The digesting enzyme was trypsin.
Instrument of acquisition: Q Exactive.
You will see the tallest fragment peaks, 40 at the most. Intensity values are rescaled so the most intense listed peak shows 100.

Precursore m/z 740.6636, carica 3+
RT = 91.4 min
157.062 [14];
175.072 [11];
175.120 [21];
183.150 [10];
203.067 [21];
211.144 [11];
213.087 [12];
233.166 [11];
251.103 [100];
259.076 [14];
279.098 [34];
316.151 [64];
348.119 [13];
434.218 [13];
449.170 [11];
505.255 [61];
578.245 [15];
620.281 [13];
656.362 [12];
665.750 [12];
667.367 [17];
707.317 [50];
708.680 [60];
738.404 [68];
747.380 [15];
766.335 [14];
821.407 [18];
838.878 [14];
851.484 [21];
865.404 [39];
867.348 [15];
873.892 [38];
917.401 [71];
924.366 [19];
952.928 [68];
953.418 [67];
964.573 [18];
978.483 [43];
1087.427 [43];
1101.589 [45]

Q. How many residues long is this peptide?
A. Number of residues: 20.

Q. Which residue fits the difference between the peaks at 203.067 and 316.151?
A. The interval measures 113.084 and matches leucine or isoleucine (L/I), residue mass 113.084.

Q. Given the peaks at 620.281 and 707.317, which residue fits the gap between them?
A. The two peaks differ by 87.036; this matches serine (S), residue mass 87.032.

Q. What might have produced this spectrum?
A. SDLASALRGFDYGC[+57.0215]SDAVC[+57.0215]R
Certainty: 0.99

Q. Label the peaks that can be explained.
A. [(175.120, "y1"), (434.218, "y3"), (505.255, "y4"), (620.281, "y5"), (707.317, "y6"), (867.348, "y7"), (924.366, "y8"), (1087.427, "y9"), (873.892, "y15^2"), (917.401, "y16^2"), (952.928, "y17^2"), (203.067, "b2"), (316.151, "b3"), (175.072, "a2"), (251.103, "int DY-CO"), (279.098, "int DY")]